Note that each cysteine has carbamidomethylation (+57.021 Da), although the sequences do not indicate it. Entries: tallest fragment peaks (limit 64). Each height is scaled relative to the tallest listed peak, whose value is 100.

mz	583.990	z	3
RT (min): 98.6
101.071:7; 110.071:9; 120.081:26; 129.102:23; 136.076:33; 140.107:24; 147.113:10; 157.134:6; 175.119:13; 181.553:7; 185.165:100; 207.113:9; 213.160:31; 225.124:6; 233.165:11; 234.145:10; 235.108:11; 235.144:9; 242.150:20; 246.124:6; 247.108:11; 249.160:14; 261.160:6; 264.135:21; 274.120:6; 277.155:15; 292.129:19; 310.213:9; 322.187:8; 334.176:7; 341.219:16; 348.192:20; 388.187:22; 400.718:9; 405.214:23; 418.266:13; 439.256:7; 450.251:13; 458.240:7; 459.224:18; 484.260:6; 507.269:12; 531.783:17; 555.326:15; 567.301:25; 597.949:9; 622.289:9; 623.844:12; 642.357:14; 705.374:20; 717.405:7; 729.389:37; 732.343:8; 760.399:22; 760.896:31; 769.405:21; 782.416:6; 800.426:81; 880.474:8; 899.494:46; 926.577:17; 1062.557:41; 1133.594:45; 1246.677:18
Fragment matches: {"147.113": "y1 +K", "234.145": "y2 +S", "418.266": "y3 +K(prop)", "555.326": "y4 +H", "642.357": "y5 +S", "729.389": "y6 +S", "800.426": "y7 +A", "400.718": "y7^2", "899.494": "y8 +V", "450.251": "y8^2", "1062.557": "y9 +Y", "531.783": "y9^2", "1133.594": "y10 +A", "567.301": "y10^2", "1246.677": "y11 +L", "623.844": "y11^2", "705.374": "y12^2 +Y", "769.405": "y13^2 +Q", "213.160": "b2 +VI", "341.219": "b3 +Q", "129.102": "y1-H2O", "782.416": "y7-H2O", "760.399": "y13-H2O^2", "760.896": "y13-NH3^2", "185.165": "a2", "207.113": "internal-AY-CO", "235.108": "internal-AY", "242.150": "internal-IQ", "249.160": "internal-YL-CO", "264.135": "internal-QY-CO", "277.155": "internal-YL", "292.129": "internal-QY", "322.187": "internal-HK(prop)", "334.176": "internal-AYV", "348.192": "internal-YLA", "405.214": "internal-IQY", "101.071": "immonium Q", "110.071": "immonium H", "136.076": "immonium Y"}
Possible sequences:
1) VIQYLAYVASSHK(prop)SK (0.90)
Modifications: propionylation on K13
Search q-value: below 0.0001
Source protein: Myosin-9 (MYH9, P35579)
Protein's organism: Homo sapiens
Observed mass: 1748.948 Da
Residues whose order the peaks leave open: V1-I2

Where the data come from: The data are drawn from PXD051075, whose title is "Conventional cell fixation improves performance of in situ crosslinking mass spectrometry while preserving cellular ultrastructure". Species listed for the study: Escherichia coli and Homo sapiens. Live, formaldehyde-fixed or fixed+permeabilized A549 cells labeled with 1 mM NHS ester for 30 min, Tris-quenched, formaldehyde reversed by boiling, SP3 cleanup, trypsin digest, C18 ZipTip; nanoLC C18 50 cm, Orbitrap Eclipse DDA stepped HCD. Sample conditions: strain: A549; material: cells; treatment: no fixation; dose: 1 mM labeling reagent; time: 30 min labeling; medium: Ham's F-12K with 10% FBS. The enzyme used for digestion was trypsin. Instrument used: Orbitrap Eclipse. Fragmentation used: HCD.